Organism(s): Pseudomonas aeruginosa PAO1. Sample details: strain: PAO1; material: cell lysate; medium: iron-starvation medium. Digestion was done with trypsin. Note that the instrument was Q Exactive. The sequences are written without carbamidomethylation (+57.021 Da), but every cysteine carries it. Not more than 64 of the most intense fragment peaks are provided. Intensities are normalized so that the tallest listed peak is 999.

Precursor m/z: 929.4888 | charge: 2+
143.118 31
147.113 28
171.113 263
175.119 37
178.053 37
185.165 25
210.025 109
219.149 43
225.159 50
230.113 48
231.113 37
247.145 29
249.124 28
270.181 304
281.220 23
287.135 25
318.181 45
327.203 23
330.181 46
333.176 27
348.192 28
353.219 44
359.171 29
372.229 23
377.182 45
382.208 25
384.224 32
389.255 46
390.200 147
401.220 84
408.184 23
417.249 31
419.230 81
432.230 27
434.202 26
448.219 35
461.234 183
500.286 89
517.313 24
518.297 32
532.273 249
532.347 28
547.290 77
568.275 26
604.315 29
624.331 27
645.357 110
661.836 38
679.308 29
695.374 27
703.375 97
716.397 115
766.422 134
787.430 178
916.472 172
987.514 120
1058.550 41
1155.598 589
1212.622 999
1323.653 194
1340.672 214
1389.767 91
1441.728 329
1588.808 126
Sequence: VAVFTQGPAAEAALAAGADK
Assignment confidence: confident
Modifications: none; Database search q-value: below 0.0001; Protein: Large ribosomal subunit protein uL1 (rplA, Q9HWC6); Observed mass: 1856.963 Da; Stretches of unproven order: V1-A2, A18-D19
Peak identities: {"147.113": "y1", "333.176": "y3", "390.200": "y4", "461.234": "y5", "532.273": "y6", "645.357": "y7", "716.397": "y8", "787.430": "y9", "916.472": "y10", "987.514": "y11", "1058.550": "y12", "1155.598": "y13", "1212.622": "y14", "1340.672": "y15", "1441.728": "y16", "1588.808": "y17", "171.113": "b2", "270.181": "b3", "417.249": "b4", "518.297": "b5", "703.375": "b7", "1323.653": "y15-NH3", "661.836": "y15-H2O^2", "500.286": "b5-H2O", "143.118": "a2", "389.255": "a4", "219.149": "int(VF-CO)", "230.113": "int(TQ)", "231.113": "int(FT-H2O)", "247.145": "int(VF)", "249.124": "int(FT)", "287.135": "int(TQG)", "318.181": "int(AVF)", "327.203": "int(AALA)", "330.181": "int(VFT-H2O)", "348.192": "int(VFT)", "359.171": "int(FTQ-H2O)", "377.182": "int(FTQ)", "419.230": "int(AVFT)", "434.202": "int(FTQG)"}